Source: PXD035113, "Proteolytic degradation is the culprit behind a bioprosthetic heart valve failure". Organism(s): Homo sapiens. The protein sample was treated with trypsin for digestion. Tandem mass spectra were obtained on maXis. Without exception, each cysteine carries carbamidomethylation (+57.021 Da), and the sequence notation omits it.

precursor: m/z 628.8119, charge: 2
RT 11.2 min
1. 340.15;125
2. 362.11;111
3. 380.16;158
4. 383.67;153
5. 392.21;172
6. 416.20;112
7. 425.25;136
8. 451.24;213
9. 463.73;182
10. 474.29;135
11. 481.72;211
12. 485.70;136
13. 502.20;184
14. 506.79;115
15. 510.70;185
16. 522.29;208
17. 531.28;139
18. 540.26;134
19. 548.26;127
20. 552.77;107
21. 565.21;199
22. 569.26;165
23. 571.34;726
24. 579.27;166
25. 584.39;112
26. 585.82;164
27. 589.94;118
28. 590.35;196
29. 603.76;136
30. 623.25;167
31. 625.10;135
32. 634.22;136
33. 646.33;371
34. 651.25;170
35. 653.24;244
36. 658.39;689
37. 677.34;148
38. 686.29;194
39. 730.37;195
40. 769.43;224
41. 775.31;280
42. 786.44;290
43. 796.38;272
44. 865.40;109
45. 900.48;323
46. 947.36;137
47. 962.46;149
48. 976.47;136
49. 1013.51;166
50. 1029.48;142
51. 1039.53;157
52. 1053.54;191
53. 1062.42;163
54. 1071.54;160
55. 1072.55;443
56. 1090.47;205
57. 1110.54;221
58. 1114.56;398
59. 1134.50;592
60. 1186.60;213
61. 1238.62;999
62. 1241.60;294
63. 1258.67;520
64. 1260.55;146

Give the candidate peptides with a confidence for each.
ANGNNQSPVDIK
Posterior probability: 90%
Alternatives: none

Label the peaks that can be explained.
474.29 is y4 | 571.34 is y5 | 658.39 is y6 | 786.44 is y7 | 900.48 is y8 | 1071.54 is y10 | 686.29 is b7 | 1053.54 is y10-H2O | 865.40 is b9-NH3

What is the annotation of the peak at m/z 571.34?
The ion at m/z 571.34 is y5, corresponding to the last 5 residues (PVDIK), charge 1+.

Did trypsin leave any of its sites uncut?
Zero.

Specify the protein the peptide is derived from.
Carbonic anhydrase 1 (CA1, P00915), residues 24 to 35.

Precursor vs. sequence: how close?
Expected m/z 628.8151; deviation -5.1 ppm.